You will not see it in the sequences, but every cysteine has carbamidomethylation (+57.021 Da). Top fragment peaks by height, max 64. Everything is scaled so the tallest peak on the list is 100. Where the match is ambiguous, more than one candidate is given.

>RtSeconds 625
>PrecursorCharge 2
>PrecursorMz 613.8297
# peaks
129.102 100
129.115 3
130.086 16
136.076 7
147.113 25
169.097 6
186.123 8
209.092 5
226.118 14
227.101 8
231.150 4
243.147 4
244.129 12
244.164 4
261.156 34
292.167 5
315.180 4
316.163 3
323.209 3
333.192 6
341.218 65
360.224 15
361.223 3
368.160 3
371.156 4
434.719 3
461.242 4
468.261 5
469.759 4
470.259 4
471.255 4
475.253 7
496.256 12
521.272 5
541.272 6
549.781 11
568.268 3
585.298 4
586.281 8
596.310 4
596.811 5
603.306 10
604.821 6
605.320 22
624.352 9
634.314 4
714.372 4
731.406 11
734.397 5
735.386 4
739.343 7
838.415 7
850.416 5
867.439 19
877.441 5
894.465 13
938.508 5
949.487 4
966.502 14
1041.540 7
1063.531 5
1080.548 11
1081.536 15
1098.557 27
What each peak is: 129.102 [y1-H2O+], 130.086 [y1-NH3+], 136.076 [immonium Y], 147.113 [y1+], 169.097 [b2-NH3+], 186.123 [b2+], 243.147 [y2-H2O+], 244.129 [y2-NH3+], 261.156 [y2+], 292.167 [int YK], 315.180 [b3-H2O+], 316.163 [b3-NH3+], 333.192 [b3+], 360.224 [y3+], 368.160 [int GFY], 468.261 [a4+], 471.255 [int KQDV], 475.253 [y4+], 496.256 [b4+], 521.272 [y8++], 541.272 [y9-NH3++], 549.781 [y9++], 585.298 [y5-H2O+], 586.281 [y5-NH3+], 603.306 [y5+], 604.821 [precursor-H2O++], 605.320 [precursor-NH3++], 624.352 [b5+], 714.372 [y6-NH3+], 731.406 [y6+], 734.397 [b6-H2O+], 735.386 [b6-NH3+], 850.416 [b7-NH3+], 867.439 [b7+], 877.441 [y7-NH3+], 894.465 [y7+], 938.508 [a8+], 949.487 [b8-NH3+], 966.502 [b8+], 1041.540 [y8+], 1063.531 [b9-NH3+], 1080.548 [b9+], 1081.536 [y9-NH3+], 1098.557 [y9+]
Suggested sequence: KGFYKQDVNK (very high)
Mods: none | Calculated mass: 1225.6455 Da | Bonds covered: 9 of 9

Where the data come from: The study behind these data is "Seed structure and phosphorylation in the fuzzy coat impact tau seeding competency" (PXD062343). The sample material stems from Homo sapiens. Protein digestion was performed with trypsin. Mass spectrometer: Orbitrap Exploris 480. Fragmentation method: HCD.